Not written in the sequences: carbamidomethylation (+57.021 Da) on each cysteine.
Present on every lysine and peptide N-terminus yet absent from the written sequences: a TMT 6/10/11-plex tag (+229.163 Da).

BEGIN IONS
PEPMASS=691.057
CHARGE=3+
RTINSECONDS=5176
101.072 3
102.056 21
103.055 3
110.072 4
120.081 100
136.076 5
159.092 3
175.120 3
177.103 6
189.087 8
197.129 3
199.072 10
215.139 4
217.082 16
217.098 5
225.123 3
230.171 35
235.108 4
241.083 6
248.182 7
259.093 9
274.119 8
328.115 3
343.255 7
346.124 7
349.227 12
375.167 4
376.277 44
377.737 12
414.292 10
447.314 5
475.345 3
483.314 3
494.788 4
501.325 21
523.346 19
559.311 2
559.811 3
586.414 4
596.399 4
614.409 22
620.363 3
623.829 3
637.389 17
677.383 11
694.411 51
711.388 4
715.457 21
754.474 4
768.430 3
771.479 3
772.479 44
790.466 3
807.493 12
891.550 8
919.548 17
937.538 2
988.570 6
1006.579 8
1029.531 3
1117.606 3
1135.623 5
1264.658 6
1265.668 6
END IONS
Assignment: LASITGFSEELGNFK
Certainty: firm
Modifications: only the fixed ones; Calculated monoisotopic mass: 2070.1403 Da; Intensity explained: 85%; Backbone bonds with an ion: 14 of 14; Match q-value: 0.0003; Protein: Mannosyl-oligosaccharide glucosidase (MOGS, I3KLY9); Protein positions: 224-238; Species: Oreochromis niloticus; Precursor neutral mass: 2070.149 Da; Order taken from the database: none
Fragment annotation:
mz,ion
376.277,y1+
523.346,y2+
637.389,y3+
694.411,y4+
807.493,y5+
343.255,b1+
414.292,b2+
501.325,b3+
614.409,b4+
715.457,b5+
772.479,b6+
919.548,b7+
1006.579,b8+
1135.623,b9+
1264.658,b10+
620.363,y3-NH3+
677.383,y4-NH3+
790.466,y5-NH3+
483.314,b3-H2O+
596.399,b4-H2O+
754.474,b6-H2O+
988.570,b8-H2O+
1117.606,b9-H2O+
586.414,a4+
891.550,a7+
189.087,SE-CO internal
197.129,IT-H2O internal
199.072,SE-H2O internal
215.139,IT internal
217.082,SE internal
217.098,FS-H2O internal
235.108,FS internal
241.083,EE-H2O internal
259.093,EE internal
328.115,SEE-H2O internal
346.124,SEE internal
102.056,E immonium
120.081,F immonium
230.171,tag ion
1265.668,b10+ 13C

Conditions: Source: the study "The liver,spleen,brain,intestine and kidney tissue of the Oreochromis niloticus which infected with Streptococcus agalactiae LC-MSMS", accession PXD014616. Sample: Oreochromis niloticus niloticus. The sample: fraction: 5. The peptides come from proteins digested with trypsin. Fragment spectra were generated by HCD and measured on Q Exactive.